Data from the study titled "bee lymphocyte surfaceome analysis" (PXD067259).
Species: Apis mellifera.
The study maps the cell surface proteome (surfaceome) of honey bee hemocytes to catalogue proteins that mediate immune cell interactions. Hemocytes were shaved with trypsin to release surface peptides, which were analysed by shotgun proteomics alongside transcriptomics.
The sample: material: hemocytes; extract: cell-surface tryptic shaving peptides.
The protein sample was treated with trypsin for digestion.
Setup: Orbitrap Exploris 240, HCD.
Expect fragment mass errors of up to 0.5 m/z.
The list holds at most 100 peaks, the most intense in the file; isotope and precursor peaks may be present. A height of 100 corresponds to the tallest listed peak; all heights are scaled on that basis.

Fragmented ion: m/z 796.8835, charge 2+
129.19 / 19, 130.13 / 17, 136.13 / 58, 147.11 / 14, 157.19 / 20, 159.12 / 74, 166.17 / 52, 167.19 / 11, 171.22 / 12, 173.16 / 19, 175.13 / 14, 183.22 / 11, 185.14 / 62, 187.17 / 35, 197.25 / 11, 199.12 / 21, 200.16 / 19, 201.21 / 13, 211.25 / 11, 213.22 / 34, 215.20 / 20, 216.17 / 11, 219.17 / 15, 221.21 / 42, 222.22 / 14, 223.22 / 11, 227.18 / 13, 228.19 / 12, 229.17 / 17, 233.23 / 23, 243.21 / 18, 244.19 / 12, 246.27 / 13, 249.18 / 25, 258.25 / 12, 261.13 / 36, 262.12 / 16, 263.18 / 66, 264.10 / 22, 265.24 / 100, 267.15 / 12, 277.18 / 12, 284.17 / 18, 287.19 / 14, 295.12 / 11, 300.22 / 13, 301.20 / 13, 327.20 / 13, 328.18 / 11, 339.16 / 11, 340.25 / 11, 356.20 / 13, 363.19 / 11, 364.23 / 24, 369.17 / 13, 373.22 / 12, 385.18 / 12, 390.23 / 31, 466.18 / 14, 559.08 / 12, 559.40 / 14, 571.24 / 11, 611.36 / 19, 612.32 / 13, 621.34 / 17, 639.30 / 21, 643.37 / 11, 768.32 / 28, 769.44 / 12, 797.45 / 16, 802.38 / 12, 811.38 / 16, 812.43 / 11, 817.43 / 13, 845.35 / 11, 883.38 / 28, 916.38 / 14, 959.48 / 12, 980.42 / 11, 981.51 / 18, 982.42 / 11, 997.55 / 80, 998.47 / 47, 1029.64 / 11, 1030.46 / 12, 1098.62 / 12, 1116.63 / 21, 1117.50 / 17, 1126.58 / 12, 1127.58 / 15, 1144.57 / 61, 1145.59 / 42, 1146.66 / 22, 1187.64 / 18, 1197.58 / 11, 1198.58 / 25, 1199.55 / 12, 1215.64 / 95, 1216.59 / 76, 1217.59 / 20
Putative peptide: SVLDSHEDNFAIVF (confidence 99%)
Mass error: +0.4 ppm | Intensity explained: 38% | Cleavages seen: 9 of 13 | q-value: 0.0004 | Observed mass: 1591.752 Da | Termini: one end was not made by the enzyme | Order not shown by the fragments: S1-V2, D4-H6, E7-D8
Peak identities: 159.12 -> a2, 166.17 -> y1, 187.17 -> b2, 265.24 -> y2, 300.22 -> b3, 611.36 -> a6, 621.34 -> b6-18, 639.30 -> b6, 883.38 -> b8, 980.42 -> b9-17, 997.55 -> b9, 998.47 -> b9 13C, 1126.58 -> b10-18, 1127.58 -> b10-17, 1144.57 -> b10, 1145.59 -> b10 13C, 1197.58 -> b11-18, 1198.58 -> b11-17, 1199.55 -> b11-17 13C, 1215.64 -> b11, 1216.59 -> b11 13C